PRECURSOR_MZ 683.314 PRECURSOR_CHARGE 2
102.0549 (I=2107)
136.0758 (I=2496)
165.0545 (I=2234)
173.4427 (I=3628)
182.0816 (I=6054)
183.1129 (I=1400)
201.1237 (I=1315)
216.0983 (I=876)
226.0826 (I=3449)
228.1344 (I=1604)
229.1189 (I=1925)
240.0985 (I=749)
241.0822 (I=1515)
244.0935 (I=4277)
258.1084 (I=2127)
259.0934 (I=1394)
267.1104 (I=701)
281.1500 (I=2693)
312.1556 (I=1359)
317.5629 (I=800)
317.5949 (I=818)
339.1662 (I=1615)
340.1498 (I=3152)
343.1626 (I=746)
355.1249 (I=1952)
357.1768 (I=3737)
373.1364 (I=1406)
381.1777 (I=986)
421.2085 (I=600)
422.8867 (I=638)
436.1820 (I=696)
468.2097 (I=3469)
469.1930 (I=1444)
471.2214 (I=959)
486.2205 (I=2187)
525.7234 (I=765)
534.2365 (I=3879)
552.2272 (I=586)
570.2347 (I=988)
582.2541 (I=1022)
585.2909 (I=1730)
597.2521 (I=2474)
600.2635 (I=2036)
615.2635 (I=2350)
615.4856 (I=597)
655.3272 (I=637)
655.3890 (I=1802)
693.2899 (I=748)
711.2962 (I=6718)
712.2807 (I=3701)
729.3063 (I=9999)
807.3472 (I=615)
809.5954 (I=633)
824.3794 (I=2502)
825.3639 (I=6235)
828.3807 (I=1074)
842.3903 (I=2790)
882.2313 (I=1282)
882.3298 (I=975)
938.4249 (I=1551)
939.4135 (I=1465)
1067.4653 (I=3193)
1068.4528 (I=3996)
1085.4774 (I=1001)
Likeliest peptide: QEVEENLNEVY (prob. 99%)
Mods: none
Molecular formula: C58H88N14O24
Theoretical neutral mass: 1364.6096 Da
Order taken from the database: Q1-E2, N8-E9
Peak identities: imm E 102.0549, imm Y 136.0758, y1 182.0816, internal EV-CO 201.1237, internal EN-CO 216.0983, internal EN-H2O 226.0826, internal NL 228.1344, internal EV 229.1189, b2-H2O 240.0985, b2-NH3 241.0822, internal EN 244.0935, b2 258.1084, internal EE 259.0934, y2 281.1500, b3-H2O 339.1662, b3-NH3 340.1498, internal NEV 343.1626, internal EEN-H2O 355.1249, b3 357.1768, internal EEN 373.1364, b4-H2O 468.2097, b4-NH3 469.1930, internal ENLN 471.2214, b4 486.2205, b5-H2O 597.2521, b5 615.2635, b6-H2O 711.2962, b6-NH3 712.2807, b6 729.3063, b7-H2O 824.3794, b7-NH3 825.3639, b7 842.3903, b8-H2O 938.4249, b8-NH3 939.4135, b9-H2O 1067.4653, b9-NH3 1068.4528, b9 1085.4774

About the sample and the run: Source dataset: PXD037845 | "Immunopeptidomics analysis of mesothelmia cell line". Sample origin: Homo sapiens. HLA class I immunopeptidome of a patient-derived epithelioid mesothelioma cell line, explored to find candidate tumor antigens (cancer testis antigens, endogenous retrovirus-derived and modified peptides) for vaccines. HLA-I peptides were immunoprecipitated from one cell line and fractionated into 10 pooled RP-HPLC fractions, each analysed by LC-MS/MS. The analysis was done without digesting the sample with a protease. Note that the instrument was Orbitrap Fusion.